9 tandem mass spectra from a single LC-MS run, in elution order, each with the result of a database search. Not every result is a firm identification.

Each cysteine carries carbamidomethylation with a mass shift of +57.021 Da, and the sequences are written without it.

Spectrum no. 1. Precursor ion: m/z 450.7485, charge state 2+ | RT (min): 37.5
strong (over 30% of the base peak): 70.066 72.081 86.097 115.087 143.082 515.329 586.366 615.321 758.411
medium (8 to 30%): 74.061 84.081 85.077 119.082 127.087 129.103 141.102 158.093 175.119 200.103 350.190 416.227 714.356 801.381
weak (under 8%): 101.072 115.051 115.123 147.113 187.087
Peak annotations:
175.119 y1+
515.329 y5+
586.366 y6+
758.411 y8+
143.082 b2+
200.103 b3+
158.093 y1-NH3+
115.087 a2+
72.081 imm. V
86.097 imm. L/I
What it could be:
  AAGDAGALVR [fairly confident]
Molecular formula: C37H65N13O13

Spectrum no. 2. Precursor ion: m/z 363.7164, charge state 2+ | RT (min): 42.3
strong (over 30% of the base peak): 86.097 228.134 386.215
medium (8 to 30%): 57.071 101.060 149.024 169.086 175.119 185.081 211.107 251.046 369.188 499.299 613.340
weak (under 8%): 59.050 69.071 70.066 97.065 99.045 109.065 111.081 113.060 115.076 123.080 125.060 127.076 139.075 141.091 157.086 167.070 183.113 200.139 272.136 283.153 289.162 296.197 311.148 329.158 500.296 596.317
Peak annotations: nothing assigned
What it could be: no reliable match

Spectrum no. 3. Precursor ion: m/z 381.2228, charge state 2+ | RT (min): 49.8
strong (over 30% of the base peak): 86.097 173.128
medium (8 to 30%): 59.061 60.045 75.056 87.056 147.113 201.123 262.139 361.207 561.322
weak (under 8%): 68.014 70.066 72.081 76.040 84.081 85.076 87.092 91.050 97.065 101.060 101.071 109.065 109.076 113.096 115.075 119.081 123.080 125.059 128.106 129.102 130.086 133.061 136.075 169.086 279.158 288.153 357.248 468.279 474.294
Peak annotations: nothing assigned
What it could be: unknown

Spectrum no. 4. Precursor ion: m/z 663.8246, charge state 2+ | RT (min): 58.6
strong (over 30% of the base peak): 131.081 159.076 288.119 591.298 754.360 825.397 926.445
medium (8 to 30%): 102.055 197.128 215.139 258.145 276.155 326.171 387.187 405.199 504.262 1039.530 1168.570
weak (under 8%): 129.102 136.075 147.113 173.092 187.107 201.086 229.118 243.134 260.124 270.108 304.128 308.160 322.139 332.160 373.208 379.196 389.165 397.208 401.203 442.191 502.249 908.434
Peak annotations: nothing assigned
What it could be: unknown

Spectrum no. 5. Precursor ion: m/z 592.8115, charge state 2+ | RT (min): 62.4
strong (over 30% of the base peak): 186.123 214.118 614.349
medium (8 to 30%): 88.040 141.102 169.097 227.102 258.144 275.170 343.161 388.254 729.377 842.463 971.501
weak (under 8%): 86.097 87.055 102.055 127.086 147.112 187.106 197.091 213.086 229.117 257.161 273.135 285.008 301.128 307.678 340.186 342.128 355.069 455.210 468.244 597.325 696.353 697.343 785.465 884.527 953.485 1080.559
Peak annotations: nothing assigned
What it could be: no confident match

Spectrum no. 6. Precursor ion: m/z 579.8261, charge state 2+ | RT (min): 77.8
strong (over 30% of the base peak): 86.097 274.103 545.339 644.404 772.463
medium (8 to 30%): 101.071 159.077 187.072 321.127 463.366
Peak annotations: nothing assigned
What it could be: unidentified

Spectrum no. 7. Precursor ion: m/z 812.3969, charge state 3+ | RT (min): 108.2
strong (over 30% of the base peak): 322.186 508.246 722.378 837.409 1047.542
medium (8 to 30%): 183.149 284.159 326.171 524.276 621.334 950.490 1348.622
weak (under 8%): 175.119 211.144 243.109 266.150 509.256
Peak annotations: nothing assigned
What it could be: not identified
A peptide near this m/z would explain some peaks: VTTINQATGEAGDEPLDTLGEFR [z=3] - y1+ 175.119, y2+ 322.186, y5+ 621.334, y6+ 722.378, y7+ 837.409, y8+ 950.490, y9+ 1047.542

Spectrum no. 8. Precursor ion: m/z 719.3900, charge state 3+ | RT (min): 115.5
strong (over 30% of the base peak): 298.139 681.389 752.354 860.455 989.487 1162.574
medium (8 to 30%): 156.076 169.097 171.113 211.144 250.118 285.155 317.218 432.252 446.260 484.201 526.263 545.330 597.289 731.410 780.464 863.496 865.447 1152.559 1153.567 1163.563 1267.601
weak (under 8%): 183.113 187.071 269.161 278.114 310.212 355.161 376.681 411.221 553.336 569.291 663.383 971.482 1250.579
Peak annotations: nothing assigned
What it could be: unidentified

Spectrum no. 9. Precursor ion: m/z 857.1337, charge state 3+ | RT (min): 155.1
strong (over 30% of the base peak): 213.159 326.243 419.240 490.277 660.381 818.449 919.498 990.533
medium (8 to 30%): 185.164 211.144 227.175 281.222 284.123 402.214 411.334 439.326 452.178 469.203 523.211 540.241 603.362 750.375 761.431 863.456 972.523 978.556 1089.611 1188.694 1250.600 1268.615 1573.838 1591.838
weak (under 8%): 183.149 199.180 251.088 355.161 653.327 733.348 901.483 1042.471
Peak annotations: nothing assigned
What it could be: unidentified

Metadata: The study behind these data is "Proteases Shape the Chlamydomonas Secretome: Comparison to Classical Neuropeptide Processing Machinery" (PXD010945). Taxon: Chlamydomonas reinhardtii. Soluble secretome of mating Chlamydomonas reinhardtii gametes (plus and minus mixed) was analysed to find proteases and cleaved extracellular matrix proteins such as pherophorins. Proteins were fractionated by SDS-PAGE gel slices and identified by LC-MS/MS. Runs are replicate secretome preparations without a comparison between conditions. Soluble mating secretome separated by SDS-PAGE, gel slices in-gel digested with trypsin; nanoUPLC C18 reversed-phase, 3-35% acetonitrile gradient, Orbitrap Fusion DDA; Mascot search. Experimental condition: material: soluble secretome of mating gametes; extract: SDS-PAGE gel slice, tryptic digest. Digestion protease: trypsin. These spectra were measured on Orbitrap Fusion.